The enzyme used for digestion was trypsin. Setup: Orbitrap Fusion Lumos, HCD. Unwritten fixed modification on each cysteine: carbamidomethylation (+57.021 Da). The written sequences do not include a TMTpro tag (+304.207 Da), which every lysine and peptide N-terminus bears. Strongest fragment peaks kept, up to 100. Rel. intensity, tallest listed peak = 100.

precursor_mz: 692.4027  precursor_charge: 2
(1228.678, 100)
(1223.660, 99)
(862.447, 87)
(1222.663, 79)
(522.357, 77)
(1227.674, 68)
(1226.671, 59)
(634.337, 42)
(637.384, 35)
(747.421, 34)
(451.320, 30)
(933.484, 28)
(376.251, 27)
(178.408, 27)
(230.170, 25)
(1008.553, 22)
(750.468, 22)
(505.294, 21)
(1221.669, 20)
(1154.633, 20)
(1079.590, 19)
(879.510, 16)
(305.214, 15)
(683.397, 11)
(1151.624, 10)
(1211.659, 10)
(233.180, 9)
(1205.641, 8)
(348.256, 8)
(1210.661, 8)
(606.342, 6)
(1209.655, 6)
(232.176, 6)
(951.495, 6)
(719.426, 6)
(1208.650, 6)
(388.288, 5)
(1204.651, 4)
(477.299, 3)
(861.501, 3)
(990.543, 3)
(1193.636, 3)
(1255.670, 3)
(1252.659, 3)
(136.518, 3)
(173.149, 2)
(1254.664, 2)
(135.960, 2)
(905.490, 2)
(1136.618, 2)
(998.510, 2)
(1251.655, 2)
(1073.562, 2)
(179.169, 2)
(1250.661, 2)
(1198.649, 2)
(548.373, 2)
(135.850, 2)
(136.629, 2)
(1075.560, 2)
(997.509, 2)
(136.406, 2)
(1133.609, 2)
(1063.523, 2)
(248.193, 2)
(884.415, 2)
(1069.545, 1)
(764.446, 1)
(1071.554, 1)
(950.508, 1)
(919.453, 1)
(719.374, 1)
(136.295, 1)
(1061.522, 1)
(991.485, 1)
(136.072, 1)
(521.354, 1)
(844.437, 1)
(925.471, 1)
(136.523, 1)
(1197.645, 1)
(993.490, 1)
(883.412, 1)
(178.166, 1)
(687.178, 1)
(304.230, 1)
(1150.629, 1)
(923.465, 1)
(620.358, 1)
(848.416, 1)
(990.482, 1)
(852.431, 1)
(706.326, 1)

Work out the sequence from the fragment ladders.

Precursor at m/z 692.4027 and 2+, hence neutral mass 1382.791 Da.

Series: y; read from: C-terminus; start: water plus a proton (19.018):
y1 451.320: +432.302 = K(+304.21)
y2 522.357: +71.037 = A
y3 637.384: +115.027 = D
y4 750.468: +113.084 = L/I
y5 879.510: +129.042 = E
y6 1008.553: +129.043 = E
MH+ exceeds the last y ion by 375.25, corresponding to A with the terminal +304.21

b series read N-terminus first; origin at a proton (1.007):
b1 376.251: +375.244 = A with the terminal +304.21
b2 505.294: +129.043 = E
b3 634.337: +129.043 = E
b4 747.421: +113.084 = L/I
b5 862.447: +115.026 = D
b6 933.484: +71.037 = A
Last b ion to MH+ minus water: 432.30 = K(+304.21)

Sequence matched: AEEIDAK (theoretical mass 1382.790 Da). Telling L from I takes more than these masses.

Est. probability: 99%
Identified fragments:
m/z 862.447: b5
m/z 522.357: y2
m/z 634.337: b3
m/z 637.384: y3
m/z 747.421: b4
m/z 451.320: y1
m/z 933.484: b6
m/z 376.251: b1
m/z 1008.553: y6
m/z 750.468: y4
m/z 505.294: b2
m/z 879.510: y5
m/z 305.214: tag ion
m/z 683.397: parent-H2O++
m/z 348.256: a1
m/z 606.342: a3
m/z 719.426: a4
m/z 477.299: a2
m/z 861.501: y5-H2O
m/z 990.543: y6-H2O
m/z 905.490: a6
m/z 844.437: b5-H2O
m/z 620.358: y3-NH3